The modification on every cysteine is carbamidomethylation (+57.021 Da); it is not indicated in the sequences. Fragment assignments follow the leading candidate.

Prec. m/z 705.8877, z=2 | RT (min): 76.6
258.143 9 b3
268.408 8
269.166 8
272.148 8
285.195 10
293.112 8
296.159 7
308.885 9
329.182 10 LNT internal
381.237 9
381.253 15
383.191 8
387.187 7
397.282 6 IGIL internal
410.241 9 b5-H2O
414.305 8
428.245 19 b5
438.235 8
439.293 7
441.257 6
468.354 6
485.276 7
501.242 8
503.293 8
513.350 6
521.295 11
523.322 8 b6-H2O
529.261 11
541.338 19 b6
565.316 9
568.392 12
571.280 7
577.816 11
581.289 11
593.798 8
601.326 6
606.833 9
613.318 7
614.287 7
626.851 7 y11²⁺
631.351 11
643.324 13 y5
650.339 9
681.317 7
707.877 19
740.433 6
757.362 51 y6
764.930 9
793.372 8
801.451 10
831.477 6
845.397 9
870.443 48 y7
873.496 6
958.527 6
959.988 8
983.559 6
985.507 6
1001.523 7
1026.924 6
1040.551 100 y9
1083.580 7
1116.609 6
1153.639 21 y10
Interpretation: SAVIGILNTFGYR
Posterior probability: 0.99
Could also be: none close
Molecular formula: C65H103N17O18; Intensity explained: 43%; Backbone bonds with an ion: 7 of 12; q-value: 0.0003; Measured neutral mass: 1409.761 Da

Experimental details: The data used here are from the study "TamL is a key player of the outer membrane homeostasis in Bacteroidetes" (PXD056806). Origin (species): Flavobacterium johnsoniae. Experimental condition: medium: CYE medium. Proteolysis was carried out with trypsin. Instrument for these spectra: timsTOF Pro.